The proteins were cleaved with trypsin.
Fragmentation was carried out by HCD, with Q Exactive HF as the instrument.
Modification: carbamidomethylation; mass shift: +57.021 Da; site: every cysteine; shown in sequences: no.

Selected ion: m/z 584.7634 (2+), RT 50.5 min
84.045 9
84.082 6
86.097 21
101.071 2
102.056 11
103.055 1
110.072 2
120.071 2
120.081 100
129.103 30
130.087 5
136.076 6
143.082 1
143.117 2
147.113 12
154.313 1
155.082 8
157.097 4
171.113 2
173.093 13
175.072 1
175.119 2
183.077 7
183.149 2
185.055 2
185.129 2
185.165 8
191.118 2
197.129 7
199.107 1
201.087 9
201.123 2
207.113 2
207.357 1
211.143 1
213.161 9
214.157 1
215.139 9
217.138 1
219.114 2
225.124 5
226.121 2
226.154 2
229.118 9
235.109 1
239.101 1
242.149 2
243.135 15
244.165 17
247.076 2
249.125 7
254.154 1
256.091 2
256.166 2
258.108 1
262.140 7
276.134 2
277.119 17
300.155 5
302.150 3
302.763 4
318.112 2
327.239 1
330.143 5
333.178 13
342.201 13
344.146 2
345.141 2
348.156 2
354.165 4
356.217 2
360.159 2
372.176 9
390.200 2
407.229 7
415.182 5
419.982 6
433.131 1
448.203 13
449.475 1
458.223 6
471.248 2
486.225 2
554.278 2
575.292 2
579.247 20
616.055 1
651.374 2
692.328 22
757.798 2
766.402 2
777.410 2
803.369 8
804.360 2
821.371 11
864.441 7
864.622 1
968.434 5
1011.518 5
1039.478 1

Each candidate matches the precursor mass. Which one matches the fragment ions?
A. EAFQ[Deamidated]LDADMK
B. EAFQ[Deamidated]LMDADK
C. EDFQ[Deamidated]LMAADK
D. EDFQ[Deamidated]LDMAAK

Best fit: B
Count the b and y ions that match: 8 for A, 11 for B, 4 for C and 2 for D.

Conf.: almost certain, 99%
Peak identities: 84.045 imm(E-H2O); 84.082 imm(K-NH3); 86.097 imm(L/I); 102.056 a1+; 120.081 imm(F); 129.103 y1-H2O+; 130.087 y1-NH3+; 147.113 y1+; 173.093 a2+; 183.077 b2-H2O+; 191.118 internal-AF-CO; 201.087 b2+; 215.139 internal-Q[Deamidated]L-CO; 219.114 internal-AF; 243.135 internal-Q[Deamidated]L; 247.076 internal-MD; 249.125 internal-FQ[Deamidated]-CO; 262.140 y2+; 277.119 internal-FQ[Deamidated]; 318.112 internal-MDA; 330.143 b3-H2O+; 333.178 y3+; 348.156 b3+; 360.159 internal-LMD; 390.200 internal-FQ[Deamidated]L; 448.203 y4+; 579.247 y5+; 692.328 y6+; 821.371 y7+; 968.434 y8+; 1039.478 y9+